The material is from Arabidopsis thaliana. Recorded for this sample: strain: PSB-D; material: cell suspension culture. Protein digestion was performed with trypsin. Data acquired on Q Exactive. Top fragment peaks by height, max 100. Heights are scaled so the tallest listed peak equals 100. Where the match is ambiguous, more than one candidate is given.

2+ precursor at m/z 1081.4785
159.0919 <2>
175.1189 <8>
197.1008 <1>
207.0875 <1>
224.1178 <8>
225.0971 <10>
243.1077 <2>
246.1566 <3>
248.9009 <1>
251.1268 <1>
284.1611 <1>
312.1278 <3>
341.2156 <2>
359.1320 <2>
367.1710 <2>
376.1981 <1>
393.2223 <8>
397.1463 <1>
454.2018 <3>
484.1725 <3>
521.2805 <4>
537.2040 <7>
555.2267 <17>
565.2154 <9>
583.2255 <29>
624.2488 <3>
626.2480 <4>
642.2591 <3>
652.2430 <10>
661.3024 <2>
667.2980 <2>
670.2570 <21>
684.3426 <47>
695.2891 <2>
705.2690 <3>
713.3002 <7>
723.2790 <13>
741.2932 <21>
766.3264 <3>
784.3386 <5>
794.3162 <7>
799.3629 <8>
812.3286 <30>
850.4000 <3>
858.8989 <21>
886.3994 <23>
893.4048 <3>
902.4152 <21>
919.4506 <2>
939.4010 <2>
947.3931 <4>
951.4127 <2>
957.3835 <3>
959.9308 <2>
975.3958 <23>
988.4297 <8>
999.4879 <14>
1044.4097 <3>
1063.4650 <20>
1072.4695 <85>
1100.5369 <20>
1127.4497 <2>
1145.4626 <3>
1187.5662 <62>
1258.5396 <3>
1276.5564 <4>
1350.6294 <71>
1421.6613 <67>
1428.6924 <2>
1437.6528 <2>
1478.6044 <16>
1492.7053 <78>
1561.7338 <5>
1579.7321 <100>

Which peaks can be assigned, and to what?
* 175.1189 = y1
* 246.1566 = y2
* 393.2223 = y3
* 521.2805 = y4
* 684.3426 = y5
* 799.3629 = y6
* 886.3994 = y7
* 999.4879 = y8
* 1100.5369 = y9
* 1187.5662 = y10
* 1350.6294 = y11
* 1421.6613 = y12
* 1492.7053 = y13
* 1579.7321 = y14
* 858.8989 = y15²⁺
* 902.4152 = y16²⁺
* 959.9308 = y17²⁺
* 988.4297 = y18²⁺
* 359.1320 = b3
* 583.2255 = b5
* 670.2570 = b6
* 741.2932 = b7
* 812.3286 = b8
* 975.3958 = b9
* 1276.5564 = b12
* 1478.6044 = b14
* 376.1981 = y3-NH3
* 667.2980 = y11-NH3²⁺
* 1561.7338 = y14-H2O
* 893.4048 = y16-H2O²⁺
* 951.4127 = y17-NH3²⁺
* 565.2154 = b5-H2O
* 652.2430 = b6-H2O
* 723.2790 = b7-H2O
* 794.3162 = b8-H2O
* 957.3835 = b9-H2O
* 1044.4097 = b10-H2O
* 1145.4626 = b11-H2O
* 1258.5396 = b12-H2O
* 555.2267 = a5
* 642.2591 = a6
* 713.3002 = a7
* 784.3386 = a8
* 947.3931 = a9
* 1072.4695 = precursor-H2O²⁺
* 197.1008 = internal-SH-CO
* 207.0875 = internal-SH-H2O
* 225.0971 = internal-SH
* 312.1278 = internal-SHS
* 367.1710 = internal-HSAA
* 397.1463 = internal-GDSH
* 159.0919 = imm(W)

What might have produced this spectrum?
WGDSHSAAYSTLSDYQFAR
Probability: 99%

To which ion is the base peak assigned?
The ion y14 gives the peak at m/z 1579.7321; it corresponds to the last 14 residues (SAAYSTLSDYQFAR), charge 1+.